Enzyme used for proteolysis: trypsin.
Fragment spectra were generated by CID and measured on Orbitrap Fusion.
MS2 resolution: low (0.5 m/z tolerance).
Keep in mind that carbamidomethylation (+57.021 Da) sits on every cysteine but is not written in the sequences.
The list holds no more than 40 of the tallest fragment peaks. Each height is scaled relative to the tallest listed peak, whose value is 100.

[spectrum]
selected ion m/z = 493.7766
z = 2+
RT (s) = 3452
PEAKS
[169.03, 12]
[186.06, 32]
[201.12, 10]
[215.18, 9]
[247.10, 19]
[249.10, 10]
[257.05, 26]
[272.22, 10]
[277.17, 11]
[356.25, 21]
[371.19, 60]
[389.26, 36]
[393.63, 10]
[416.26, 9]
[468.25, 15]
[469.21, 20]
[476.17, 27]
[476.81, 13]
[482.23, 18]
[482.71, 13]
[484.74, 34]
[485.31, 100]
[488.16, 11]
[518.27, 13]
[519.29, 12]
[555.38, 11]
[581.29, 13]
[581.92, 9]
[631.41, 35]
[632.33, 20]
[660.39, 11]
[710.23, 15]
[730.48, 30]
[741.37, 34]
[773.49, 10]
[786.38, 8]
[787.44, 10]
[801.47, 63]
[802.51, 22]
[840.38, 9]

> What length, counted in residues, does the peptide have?
Its length is 9 residues.

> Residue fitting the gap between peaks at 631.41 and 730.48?
The match is valine (V): gap 99.07, residue mass 99.07.

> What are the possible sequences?
GQAVLEELK
Match confidence: 0.99

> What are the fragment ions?
389.26 [y3]; 518.27 [y4]; 631.41 [y5]; 730.48 [y6]; 801.47 [y7]; 186.06 [b2]; 257.05 [b3]; 356.25 [b4]; 469.21 [b5]; 840.38 [b8]; 371.19 [y3-H2O]; 169.03 [b2-NH3]; 581.29 [b6-NH3]; 484.74 [p-H2O++]; 802.51 [y7 iso1]

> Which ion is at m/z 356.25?
The ion observed at m/z 356.25 is b4. It represents the first 4 residues (GQAV), charge 1+.

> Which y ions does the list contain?
y3, y4, y5, y6 and y7.

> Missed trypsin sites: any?
No.

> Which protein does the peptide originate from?
NAD(P)(+)--arginine ADP-ribosyltransferase (AB1Y20_013272, A0AB34IL50), residues 321 to 329.